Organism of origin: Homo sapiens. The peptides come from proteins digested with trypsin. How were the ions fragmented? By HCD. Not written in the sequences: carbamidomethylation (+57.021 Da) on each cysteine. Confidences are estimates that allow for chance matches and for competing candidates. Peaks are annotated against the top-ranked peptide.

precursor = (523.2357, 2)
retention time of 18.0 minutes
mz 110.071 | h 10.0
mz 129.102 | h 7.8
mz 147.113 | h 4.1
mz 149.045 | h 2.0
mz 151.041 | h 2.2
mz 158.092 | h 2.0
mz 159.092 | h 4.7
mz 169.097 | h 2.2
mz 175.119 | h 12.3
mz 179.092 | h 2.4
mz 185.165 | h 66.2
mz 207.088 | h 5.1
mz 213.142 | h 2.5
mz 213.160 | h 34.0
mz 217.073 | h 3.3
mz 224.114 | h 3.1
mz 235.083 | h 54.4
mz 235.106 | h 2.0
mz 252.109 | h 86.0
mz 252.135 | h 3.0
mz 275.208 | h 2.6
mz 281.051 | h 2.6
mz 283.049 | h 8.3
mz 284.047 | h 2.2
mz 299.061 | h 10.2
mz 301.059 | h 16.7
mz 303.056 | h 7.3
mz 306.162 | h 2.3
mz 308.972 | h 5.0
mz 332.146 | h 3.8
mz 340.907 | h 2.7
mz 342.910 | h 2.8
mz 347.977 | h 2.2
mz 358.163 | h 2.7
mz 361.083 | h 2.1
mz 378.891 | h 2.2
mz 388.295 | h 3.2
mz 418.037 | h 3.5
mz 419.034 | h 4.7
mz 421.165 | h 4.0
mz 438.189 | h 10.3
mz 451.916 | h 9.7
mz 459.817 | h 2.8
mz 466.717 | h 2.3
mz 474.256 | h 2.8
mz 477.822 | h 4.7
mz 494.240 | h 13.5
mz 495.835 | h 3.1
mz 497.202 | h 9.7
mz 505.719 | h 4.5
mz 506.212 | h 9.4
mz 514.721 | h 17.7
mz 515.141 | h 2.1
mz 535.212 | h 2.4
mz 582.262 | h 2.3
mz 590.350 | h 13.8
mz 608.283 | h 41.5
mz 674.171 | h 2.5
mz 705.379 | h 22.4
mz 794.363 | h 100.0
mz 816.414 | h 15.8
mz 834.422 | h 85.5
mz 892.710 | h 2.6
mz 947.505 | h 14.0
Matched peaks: y1 (175.119); y2 (306.162); y4 (494.240); y5 (608.283); y6 (794.363); b2 (252.109); b3 (438.189); y1-NH3 (158.092); b2-NH3 (235.083); b3-NH3 (421.165); a2 (224.114); precursor-NH3++ (514.721); Imm-H (110.071); Imm-W (159.092)
Likeliest peptide: NHWNSTMR, 98%
Formula: C43H64N16O13S
Theoretical neutral mass: 1044.4559 Da
Mass error: +0.9 ppm
Matched intensity: 45%
Neutral mass: 1044.457 Da
Order not shown by the fragments: N1-H2, S5-T6